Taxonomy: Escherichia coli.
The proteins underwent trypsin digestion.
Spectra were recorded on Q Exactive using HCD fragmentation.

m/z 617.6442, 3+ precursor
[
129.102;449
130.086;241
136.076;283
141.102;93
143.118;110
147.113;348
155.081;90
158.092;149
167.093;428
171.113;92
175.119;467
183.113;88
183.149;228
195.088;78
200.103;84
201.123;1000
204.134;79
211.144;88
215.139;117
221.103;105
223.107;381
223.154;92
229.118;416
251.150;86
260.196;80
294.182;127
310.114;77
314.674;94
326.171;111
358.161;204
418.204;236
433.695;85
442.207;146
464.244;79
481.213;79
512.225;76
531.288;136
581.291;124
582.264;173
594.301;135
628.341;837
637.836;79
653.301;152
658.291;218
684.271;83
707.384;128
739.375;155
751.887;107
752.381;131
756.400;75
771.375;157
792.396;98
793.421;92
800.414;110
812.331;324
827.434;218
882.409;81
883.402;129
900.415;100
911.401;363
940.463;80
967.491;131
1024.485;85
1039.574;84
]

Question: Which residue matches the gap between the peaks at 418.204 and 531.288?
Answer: gap=113.084; residue=leucine or isoleucine (L/I); residue mass=113.084

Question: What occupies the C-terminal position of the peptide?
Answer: R (arginine).

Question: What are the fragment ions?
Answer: 175.119: y1 +R, 418.204: y4 +GAD, 531.288: y5 +L, 628.341: y6 +P, 314.674: y6²⁺, 756.400: y7 +Q, 827.434: y8 +A, 512.225: b4, 684.271: b6 +GD, 812.331: b7 +Q, 911.401: b8 +V, 1024.485: b9 +L, 158.092: y1-NH3, 739.375: y7-NH3, 883.402: a8, 310.114: internal HGD

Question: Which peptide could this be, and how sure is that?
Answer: TC[Carbamidomethyl]IHGDQVLAQPLGADR (prob. 0.99)

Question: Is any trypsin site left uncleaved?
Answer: Zero.

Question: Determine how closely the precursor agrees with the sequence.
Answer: The theoretical m/z is 617.6441, which gives an error of +0.2 ppm.

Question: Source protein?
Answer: Ribonuclease R (rnr, P21499), residues 117 to 133.

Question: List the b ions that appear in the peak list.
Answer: b4, b6, b7, b8 and b9.